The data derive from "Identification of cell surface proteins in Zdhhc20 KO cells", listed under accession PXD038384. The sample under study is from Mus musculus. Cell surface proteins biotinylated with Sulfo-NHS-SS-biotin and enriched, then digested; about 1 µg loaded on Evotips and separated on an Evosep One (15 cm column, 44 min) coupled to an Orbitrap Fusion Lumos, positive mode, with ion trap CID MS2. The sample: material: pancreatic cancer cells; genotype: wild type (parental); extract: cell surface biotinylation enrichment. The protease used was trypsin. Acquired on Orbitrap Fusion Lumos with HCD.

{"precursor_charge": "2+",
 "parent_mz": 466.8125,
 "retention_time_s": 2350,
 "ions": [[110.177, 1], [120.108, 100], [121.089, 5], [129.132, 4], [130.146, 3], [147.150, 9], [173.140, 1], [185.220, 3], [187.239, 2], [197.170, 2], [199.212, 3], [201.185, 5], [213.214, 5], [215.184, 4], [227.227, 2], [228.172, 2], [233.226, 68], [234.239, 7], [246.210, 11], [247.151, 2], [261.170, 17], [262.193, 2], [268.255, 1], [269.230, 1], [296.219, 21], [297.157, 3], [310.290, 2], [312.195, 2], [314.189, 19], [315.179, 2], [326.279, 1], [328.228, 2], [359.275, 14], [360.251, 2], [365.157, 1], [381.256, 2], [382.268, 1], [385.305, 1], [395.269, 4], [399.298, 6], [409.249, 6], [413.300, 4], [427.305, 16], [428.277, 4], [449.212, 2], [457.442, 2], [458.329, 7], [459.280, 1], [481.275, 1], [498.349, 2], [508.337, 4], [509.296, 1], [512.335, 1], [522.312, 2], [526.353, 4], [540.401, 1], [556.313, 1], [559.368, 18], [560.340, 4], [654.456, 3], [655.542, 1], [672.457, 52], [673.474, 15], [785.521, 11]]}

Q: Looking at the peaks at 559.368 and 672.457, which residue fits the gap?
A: That is a gap of 113.089, so it matches leucine or isoleucine (L/I) (residue mass 113.084).

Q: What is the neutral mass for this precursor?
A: 931.610 Da = 2 × (m/z − 1.00728).

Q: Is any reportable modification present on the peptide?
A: No.

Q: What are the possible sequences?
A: {"FLLTVLVK": "almost certain, 99%"}

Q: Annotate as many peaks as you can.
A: 228.172 is y2-18, 261.170 is b2, 328.228 is y6-17^2, 359.275 is y3, 458.329 is y4, 559.368 is y5, 654.456 is y6-18, 672.457 is y6, 785.521 is y7